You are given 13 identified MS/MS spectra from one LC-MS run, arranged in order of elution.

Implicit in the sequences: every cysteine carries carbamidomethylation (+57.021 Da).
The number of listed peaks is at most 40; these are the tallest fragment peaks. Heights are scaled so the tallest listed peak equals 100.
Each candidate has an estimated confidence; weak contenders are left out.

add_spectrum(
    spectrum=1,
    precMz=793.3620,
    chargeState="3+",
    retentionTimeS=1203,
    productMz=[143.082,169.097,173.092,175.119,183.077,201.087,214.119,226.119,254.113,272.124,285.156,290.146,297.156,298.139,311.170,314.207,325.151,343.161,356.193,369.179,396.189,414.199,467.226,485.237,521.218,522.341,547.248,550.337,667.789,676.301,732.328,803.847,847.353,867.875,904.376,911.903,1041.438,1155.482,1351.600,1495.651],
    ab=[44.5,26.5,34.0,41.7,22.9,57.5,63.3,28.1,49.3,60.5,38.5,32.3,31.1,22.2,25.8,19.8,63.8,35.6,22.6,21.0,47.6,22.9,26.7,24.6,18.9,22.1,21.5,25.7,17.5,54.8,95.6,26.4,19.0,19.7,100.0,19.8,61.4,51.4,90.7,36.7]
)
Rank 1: EAAAAAAAQQGSPVNHGDANGAEDR (confident)
Calculated mass: 2377.0643 Da; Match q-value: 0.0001; From protein: Septin spn3 (MMYC01_201284, A0A175WFT3); Protein's organism: Madurella mycetomatis
Interpreted peaks: {"int. AA": 143.082, "a2": 173.092, "y1": 175.119, "b2-H2O": 183.077, "b2": 201.087, "int. VN": 214.119, "b3-H2O": 254.113, "b3": 272.124, "int. AAAA": 285.156, "y2": 290.146, "int. PVN": 311.170, "b4-H2O": 325.151, "b4": 343.161, "b5-H2O": 396.189, "b5": 414.199, "b6-H2O": 467.226, "b6": 485.237, "y10^2": 521.218, "y5": 547.248, "y13-NH3^2": 667.789, "y13^2": 676.301, "y7": 732.328, "y16-NH3^2": 803.847, "y8": 847.353, "y17-NH3^2": 867.875, "y9": 904.376, "y18^2": 911.903, "y10": 1041.438, "y11": 1155.482, "y13": 1351.600, "y15": 1495.651}

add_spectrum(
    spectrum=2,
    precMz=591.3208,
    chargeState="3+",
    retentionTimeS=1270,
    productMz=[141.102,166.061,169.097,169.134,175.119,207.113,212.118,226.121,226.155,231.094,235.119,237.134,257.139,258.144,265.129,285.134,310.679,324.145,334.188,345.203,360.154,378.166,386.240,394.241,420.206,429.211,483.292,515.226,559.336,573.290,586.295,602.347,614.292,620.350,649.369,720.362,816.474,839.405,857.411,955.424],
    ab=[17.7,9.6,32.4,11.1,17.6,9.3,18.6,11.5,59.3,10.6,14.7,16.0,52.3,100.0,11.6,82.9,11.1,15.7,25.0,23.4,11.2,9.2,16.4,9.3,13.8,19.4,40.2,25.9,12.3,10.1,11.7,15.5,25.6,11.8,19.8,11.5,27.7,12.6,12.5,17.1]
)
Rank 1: HFTEVKDVPVHPKPAA (confident)
Calculated mass: 1770.9417 Da; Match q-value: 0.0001; From protein: Trehalose phosphorylase (MMYC01_207158, A0A175W0C2); Protein's organism: Madurella mycetomatis
Interpreted peaks: {"int. PA-CO": 141.102, "int. PA": 169.097, "int. PK": 226.155, "int. HP": 235.119, "int. VH": 237.134, "a2": 257.139, "y3": 258.144, "b2": 285.134, "y6^2": 310.679, "int. PVH": 334.188, "int. FTE-H2O": 360.154, "int. FTE": 378.166, "y4": 386.240, "b7-H2O^2": 420.206, "b7^2": 429.211, "y5": 483.292, "b4": 515.226, "int. PVHPK": 559.336, "a5": 586.295, "b5": 614.292, "y6": 620.350, "y8": 816.474, "b7-H2O": 839.405, "b7": 857.411}

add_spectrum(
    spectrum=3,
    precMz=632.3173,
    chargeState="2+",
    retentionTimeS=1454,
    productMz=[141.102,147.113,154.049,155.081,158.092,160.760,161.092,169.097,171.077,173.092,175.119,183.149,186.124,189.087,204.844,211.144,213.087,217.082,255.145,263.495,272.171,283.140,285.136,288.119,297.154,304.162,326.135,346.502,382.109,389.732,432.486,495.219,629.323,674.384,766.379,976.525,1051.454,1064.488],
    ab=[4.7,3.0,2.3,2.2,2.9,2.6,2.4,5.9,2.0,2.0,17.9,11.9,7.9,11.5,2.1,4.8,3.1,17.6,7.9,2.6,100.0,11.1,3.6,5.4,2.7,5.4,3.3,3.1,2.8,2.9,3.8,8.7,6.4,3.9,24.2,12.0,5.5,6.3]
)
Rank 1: SEAPLPGQPDPR (fairly confident)
Calculated mass: 1262.6255 Da; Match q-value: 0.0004; From protein: Protein EFR3 (MMYC01_210687, A0A175VN28); Protein's organism: Madurella mycetomatis
Interpreted peaks: {"int. AP-CO": 141.102, "int. PG": 155.081, "y1-NH3": 158.092, "int. AP": 169.097, "y1": 175.119, "int. PL-CO": 183.149, "a2": 189.087, "int. PL": 211.144, "int. PD": 213.087, "b2": 217.082, "y2-NH3": 255.145, "y2": 272.171, "int. PGQ": 283.140, "b3": 288.119, "int. PGQPD": 495.219, "y7": 766.379, "y9": 976.525}

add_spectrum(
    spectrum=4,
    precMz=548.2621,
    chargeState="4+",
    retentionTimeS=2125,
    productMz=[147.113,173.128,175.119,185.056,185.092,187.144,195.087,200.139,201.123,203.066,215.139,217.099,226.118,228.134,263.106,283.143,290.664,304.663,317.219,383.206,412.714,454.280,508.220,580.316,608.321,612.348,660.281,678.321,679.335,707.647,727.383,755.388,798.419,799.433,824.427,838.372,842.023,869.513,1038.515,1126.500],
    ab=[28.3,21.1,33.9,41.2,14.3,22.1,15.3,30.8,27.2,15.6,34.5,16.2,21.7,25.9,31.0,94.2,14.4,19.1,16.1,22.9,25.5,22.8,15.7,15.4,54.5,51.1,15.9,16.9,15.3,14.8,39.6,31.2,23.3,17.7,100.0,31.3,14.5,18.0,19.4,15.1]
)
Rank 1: YFDDPERPQFAPDGTHGLK (fairly confident)
Calculated mass: 2189.0178 Da; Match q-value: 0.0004; From protein: Protein HOL1 (MMYC01_202209, A0A175WCT0); Protein's organism: Madurella mycetomatis
Interpreted peaks: {"y1": 147.113, "a2": 283.143, "y3": 317.219, "int. PER": 383.206, "y8^2": 412.714, "y4": 454.280, "int. PDGTH": 508.220, "int. PERPQ": 608.321, "y6": 612.348, "y7": 727.383, "int. PERPQF": 755.388, "y8": 824.427}

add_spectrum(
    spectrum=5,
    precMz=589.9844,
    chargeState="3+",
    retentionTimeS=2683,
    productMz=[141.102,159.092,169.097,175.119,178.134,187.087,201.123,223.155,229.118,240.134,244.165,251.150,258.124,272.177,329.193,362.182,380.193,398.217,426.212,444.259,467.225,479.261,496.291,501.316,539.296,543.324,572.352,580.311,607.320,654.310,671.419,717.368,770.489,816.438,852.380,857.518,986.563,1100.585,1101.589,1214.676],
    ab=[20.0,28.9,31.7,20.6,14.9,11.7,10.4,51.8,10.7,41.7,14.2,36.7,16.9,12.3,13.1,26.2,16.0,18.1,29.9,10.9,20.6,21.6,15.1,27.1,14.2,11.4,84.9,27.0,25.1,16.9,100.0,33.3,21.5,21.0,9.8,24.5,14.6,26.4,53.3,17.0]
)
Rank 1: GAPAAWIDESVVATRPK (confident)
Calculated mass: 1766.9315 Da; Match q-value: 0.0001; From protein: UDP-glucose 4-epimerase (MMYC01_206308, A0A175VYQ1); Protein's organism: Madurella mycetomatis
Interpreted peaks: {"immonium W": 159.092, "int. APA": 240.134, "y2": 244.165, "int. ATR": 329.193, "int. PAAW": 426.212, "y4": 501.316, "int. PAAWI": 539.296, "y5": 572.352, "y6": 671.419, "y7": 770.489, "y8": 857.518, "y9": 986.563, "y10": 1101.589, "y11": 1214.676}

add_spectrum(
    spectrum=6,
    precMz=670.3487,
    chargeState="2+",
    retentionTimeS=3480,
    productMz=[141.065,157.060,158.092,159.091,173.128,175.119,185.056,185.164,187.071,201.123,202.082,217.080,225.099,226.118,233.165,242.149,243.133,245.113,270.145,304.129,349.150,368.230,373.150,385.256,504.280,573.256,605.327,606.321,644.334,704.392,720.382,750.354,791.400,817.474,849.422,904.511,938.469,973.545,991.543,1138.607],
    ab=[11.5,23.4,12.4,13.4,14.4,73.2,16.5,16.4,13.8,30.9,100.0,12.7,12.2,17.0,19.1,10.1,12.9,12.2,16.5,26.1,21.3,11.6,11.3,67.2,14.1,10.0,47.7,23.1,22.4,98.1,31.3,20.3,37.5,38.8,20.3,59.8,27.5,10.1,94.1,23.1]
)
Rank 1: SNFSSIVTSLER (confident)
Calculated mass: 1338.6779 Da; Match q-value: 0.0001; From protein: Interferon-related developmental regulator 1 (MMYC01_202247, A0A175WBD6); Protein's organism: Madurella mycetomatis
Interpreted peaks: {"y1-NH3": 158.092, "int. SI-CO": 173.128, "y1": 175.119, "b2-NH3": 185.056, "int. SI": 201.123, "b2": 202.082, "int. LE": 243.133, "b3": 349.150, "y4": 504.280, "y5": 605.327, "y6": 704.392, "y7": 817.474, "y8": 904.511, "y9": 991.543, "y10": 1138.607}
Probable co-eluting peptide: ADTDFFSGDPLR/2 at m/z 670.81, with b2 187.071, y3 385.256, y6 644.334, y7 791.400, y8 938.469

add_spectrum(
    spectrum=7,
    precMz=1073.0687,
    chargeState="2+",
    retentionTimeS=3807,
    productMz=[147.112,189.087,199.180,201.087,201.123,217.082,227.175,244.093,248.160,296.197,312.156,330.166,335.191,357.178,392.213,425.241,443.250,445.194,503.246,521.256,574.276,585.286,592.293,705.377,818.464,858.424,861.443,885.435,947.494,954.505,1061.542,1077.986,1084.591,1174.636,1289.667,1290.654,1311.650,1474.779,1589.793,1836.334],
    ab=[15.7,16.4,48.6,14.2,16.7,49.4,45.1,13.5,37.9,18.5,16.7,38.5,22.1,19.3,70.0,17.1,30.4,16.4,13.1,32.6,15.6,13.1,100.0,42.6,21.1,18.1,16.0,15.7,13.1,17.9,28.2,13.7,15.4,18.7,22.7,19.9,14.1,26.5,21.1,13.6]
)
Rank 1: LLSELDGKDINELIAEGSTK (confident)
Calculated mass: 2144.1212 Da; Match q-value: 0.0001; From protein: 60S acidic ribosomal protein P2 (MMYC01_206726, A0A175W089); Protein's organism: Madurella mycetomatis
Interpreted peaks: {"y1": 147.112, "int. ST": 189.087, "a2": 199.180, "int. AE": 201.087, "int. LS": 201.123, "int. SE": 217.082, "b2": 227.175, "int. NE": 244.093, "y2": 248.160, "b3-H2O": 296.197, "int. LSE-H2O": 312.156, "int. LSE": 330.166, "y3": 335.191, "int. INE": 357.178, "y4": 392.213, "b4-H2O": 425.241, "b4": 443.250, "int. SELD": 445.194, "y5-H2O": 503.246, "y5": 521.256, "y6-H2O": 574.276, "y6": 592.293, "y7": 705.377, "y8": 818.464, "y9": 947.494, "y10": 1061.542, "b10": 1084.591, "y11": 1174.636, "y12": 1289.667, "y14": 1474.779, "y15": 1589.793}

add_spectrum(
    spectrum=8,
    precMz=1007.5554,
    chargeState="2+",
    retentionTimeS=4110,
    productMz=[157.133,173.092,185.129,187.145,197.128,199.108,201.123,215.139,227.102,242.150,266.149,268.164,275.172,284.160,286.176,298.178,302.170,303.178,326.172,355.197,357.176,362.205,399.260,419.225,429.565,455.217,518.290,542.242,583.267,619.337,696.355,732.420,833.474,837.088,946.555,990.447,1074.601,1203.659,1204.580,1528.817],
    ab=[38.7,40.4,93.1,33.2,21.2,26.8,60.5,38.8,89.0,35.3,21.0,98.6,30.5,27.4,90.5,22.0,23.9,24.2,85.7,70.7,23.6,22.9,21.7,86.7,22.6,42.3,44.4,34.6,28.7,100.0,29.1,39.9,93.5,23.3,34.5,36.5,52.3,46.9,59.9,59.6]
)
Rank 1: IATLSPEVEQITLTVGSAGK (confident)
Calculated mass: 2013.0994 Da; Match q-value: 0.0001; From protein: Kynurenine--oxoglutarate transaminase BNA3 (MMYC01_201988, A0A175WF45); Protein's organism: Madurella mycetomatis
Interpreted peaks: {"a2": 157.133, "int. AT": 173.092, "b2": 185.129, "int. TL-CO": 187.145, "int. TL-H2O": 197.128, "int. PE-CO": 199.108, "int. LS": 201.123, "int. TL": 215.139, "int. PE": 227.102, "int. QI": 242.150, "b3-H2O": 268.164, "y3": 275.172, "int. TLS-H2O": 284.160, "b3": 286.176, "int. LSP": 298.178, "int. TLS": 302.170, "int. PEV": 326.172, "int. VEQ": 357.176, "y4": 362.205, "b4": 399.260, "y5": 419.225, "int. PEVE": 455.217, "y6": 518.290, "y7": 619.337, "int. PEVEQI": 696.355, "y8": 732.420, "y9": 833.474, "y10": 946.555, "y11": 1074.601, "y12": 1203.659, "y15": 1528.817}

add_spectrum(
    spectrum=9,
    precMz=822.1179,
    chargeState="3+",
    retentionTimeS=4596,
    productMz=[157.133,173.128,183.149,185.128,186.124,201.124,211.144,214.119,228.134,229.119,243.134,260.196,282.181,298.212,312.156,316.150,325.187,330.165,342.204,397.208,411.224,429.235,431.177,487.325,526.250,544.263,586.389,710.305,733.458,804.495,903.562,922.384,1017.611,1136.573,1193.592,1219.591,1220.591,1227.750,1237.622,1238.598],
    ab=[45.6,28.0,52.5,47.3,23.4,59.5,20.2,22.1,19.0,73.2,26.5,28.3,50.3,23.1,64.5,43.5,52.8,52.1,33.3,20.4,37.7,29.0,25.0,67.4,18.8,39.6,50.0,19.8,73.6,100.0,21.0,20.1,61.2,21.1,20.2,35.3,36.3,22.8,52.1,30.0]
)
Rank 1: ALIEVTNHEETPINVAFVGGLLK (confident)
Calculated mass: 2463.3373 Da; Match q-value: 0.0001; From protein: Increased recombination centers protein 22 (MMYC01_204435, A0A175W5L0); Protein's organism: Madurella mycetomatis
Interpreted peaks: {"a2": 157.133, "int. VT-CO": 173.128, "int. PI-CO": 183.149, "b2": 185.128, "int. NV-CO": 186.124, "int. VT": 201.124, "int. PI": 211.144, "int. NV": 214.119, "int. IN": 228.134, "int. EV": 229.119, "int. IE": 243.134, "y2": 260.196, "b3": 298.212, "int. EVT-H2O": 312.156, "int. PIN": 325.187, "int. EVT": 330.165, "int. IEV": 342.204, "y5": 487.325, "y6": 586.389, "y7": 733.458, "y8": 804.495, "y9": 903.562, "y10": 1017.611, "b10": 1136.573, "b11-H2O": 1219.591, "b11-NH3": 1220.591, "y12": 1227.750, "b11": 1237.622}

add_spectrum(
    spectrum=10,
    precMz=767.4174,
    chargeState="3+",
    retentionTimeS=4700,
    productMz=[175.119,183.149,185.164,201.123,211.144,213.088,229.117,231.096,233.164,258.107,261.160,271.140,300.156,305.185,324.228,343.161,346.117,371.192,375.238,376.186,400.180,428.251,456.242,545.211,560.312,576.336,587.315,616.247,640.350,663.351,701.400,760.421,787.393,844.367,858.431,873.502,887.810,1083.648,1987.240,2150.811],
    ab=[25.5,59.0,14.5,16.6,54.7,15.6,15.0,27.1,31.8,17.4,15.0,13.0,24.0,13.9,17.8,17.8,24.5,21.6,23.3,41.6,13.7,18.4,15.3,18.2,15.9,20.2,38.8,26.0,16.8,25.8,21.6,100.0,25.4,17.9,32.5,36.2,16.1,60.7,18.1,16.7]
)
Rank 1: FIDIAAQCNAIPILPSTGLASK (fairly confident)
Calculated mass: 2299.2246 Da; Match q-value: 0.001; From protein: Histidine biosynthesis trifunctional protein (MMYC01_200624, A0A175WIR1); Protein's organism: Madurella mycetomatis
Interpreted peaks: {"y4-NH3^2": 201.123, "a2": 233.164, "b2": 261.160, "int. AAQ": 271.140, "int. DIA": 300.156, "y3": 305.185, "int. IPI": 324.228, "int. PSTG": 343.161, "int. CNA": 346.117, "int. DIAA": 371.192, "b3": 376.186, "y9-H2O^2": 428.251, "int. PSTGL": 456.242, "b5": 560.312, "y6": 576.336, "y8": 760.421, "y9": 873.502, "y11": 1083.648}

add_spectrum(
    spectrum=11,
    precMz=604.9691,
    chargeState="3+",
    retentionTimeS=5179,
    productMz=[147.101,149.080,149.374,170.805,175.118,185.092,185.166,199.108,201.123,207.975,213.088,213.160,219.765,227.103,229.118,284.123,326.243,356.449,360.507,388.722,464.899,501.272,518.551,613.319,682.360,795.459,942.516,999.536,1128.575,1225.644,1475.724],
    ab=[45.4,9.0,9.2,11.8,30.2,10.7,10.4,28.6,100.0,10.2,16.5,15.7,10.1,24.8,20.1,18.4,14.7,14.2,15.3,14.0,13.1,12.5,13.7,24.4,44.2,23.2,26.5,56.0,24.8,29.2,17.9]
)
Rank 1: DLFPDPEGFLEQLHR (confident)
Calculated mass: 1811.8842 Da; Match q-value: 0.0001; From protein: alpha-glucosidase (MMYC01_203450, A0A175W942); Protein's organism: Madurella mycetomatis
Interpreted peaks: {"y1": 175.118, "int. PD-CO": 185.092, "int. PE-CO": 199.108, "a2": 201.123, "int. PD": 213.088, "int. PE": 227.103, "b2": 229.118, "int. PEG": 284.123, "y10^2": 613.319, "y5": 682.360, "y7": 942.516, "y8": 999.536, "y9": 1128.575, "y10": 1225.644}

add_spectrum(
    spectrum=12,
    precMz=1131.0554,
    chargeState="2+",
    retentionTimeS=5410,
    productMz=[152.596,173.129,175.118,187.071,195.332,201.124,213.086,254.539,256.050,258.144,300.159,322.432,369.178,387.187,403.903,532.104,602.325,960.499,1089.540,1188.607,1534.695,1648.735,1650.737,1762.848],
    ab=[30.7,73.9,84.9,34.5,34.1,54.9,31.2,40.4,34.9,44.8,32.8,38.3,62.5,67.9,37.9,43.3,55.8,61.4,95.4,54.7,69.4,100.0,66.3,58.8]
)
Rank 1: SLGEILTDDEVEQMVQLADR (fairly confident)
Calculated mass: 2260.0893 Da; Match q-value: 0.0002; From protein: Calmodulin (MMYC01_209997, A0A175VRC8); Protein's organism: Madurella mycetomatis
Interpreted peaks: {"a2": 173.129, "y1": 175.118, "int. GE": 187.071, "b2": 201.124, "b3": 258.144, "b4-H2O": 369.178, "b4": 387.187, "y5": 602.325, "y8": 960.499, "y9": 1089.540, "y10": 1188.607, "y14": 1648.735}

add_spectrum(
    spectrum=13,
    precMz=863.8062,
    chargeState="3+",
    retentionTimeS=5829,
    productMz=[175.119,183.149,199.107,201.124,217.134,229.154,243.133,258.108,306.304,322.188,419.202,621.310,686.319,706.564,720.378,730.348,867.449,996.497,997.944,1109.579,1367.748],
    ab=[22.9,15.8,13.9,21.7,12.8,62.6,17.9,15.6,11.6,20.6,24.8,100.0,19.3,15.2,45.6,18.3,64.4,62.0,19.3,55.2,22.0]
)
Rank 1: KVPLPTPFTGESLIIEFVGQNFR (fairly confident)
Calculated mass: 2588.4003 Da; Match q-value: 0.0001; From protein: 6-phosphogluconate phosphatase (MMYC01_203546, A0A175WB32); Protein's organism: Madurella mycetomatis
Interpreted peaks: {"y1": 175.119, "int. PT": 199.107, "int. SL": 201.124, "int. IE": 243.133, "y2": 322.188, "y3-NH3": 419.202, "y5": 621.310, "y6": 720.378, "y7": 867.449, "y8": 996.497, "y9": 1109.579, "b13": 1367.748}

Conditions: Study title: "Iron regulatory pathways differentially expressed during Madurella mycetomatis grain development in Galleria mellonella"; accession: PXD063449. This one is from Madurella mycetomatis. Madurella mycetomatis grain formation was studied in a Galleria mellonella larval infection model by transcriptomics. Sample details: strain: MM55; material: mycelia; treatment: iron limitation; time: 7 days; medium: iron-deplete yeast nitrogen base with glucose and glutamine, pH 6.5; extract: SDS lysate, FASP tryptic digest. Protease: trypsin. MS instrument: Q Exactive | fragmentation: HCD.